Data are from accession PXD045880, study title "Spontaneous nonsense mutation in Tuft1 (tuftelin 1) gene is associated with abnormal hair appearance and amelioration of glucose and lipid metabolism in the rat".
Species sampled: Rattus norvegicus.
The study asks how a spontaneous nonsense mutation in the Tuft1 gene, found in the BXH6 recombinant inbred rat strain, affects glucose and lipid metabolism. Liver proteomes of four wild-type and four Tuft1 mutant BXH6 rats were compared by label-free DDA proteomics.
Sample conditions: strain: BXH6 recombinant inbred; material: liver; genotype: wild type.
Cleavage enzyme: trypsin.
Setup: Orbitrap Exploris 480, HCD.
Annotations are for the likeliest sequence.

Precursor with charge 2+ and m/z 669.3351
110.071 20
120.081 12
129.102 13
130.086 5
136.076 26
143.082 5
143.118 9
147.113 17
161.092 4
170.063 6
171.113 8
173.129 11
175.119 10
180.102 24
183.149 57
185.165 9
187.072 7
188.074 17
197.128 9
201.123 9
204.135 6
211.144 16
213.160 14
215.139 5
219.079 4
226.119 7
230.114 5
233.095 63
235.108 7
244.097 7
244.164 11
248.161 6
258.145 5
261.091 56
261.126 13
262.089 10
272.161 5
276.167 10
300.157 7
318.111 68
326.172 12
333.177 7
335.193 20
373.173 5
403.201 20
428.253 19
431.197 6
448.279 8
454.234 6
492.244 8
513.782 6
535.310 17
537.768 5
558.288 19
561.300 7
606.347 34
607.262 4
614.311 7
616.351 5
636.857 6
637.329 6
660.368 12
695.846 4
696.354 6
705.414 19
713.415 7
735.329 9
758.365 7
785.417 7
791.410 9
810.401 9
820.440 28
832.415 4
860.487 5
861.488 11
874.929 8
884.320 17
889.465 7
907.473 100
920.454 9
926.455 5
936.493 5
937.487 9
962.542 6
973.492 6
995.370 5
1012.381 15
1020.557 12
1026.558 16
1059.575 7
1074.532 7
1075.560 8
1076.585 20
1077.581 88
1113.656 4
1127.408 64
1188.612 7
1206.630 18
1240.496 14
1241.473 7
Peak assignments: 147.11 = y1 +K, 248.16 = y2 +T, 335.19 = y3 +S, 448.28 = y4 +I, 535.31 = y5 +S, 606.35 = y6 +A, 705.41 = y7 +V, 820.44 = y8 +D, 907.47 = y9 +S, 1020.56 = y10 +L, 1077.58 = y11 +G, 1206.63 = y12 +E, 261.09 = b2 +ME, 318.11 = b3 +G, 431.20 = b4 +L, 129.10 = y1-18, 130.09 = y1-17, 889.47 = y9-18, 1059.58 = y11-18, 1188.61 = y12-18, 233.10 = a2, 403.20 = a4, 143.12 = GL-28 internal, 171.11 = GL internal, 173.13 = LS-28 internal, 187.07 = EG internal, 201.12 = LS internal, 258.15 = GLS internal, 272.16 = ASI internal, 300.16 = EGL internal, 373.17 = GLSD internal
Possible identities:
1. MEGLSDVASISTK | 99%
Modifications: none; Theoretical neutral mass: 1336.6544 Da; Precursor mass error: +0.9 ppm; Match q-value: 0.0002; Protein: StAR-related lipid transfer protein 4 (Stard4, D3Z9I9); Location: 17-29; Precursor neutral mass: 1336.656 Da; Stretches of unproven order: none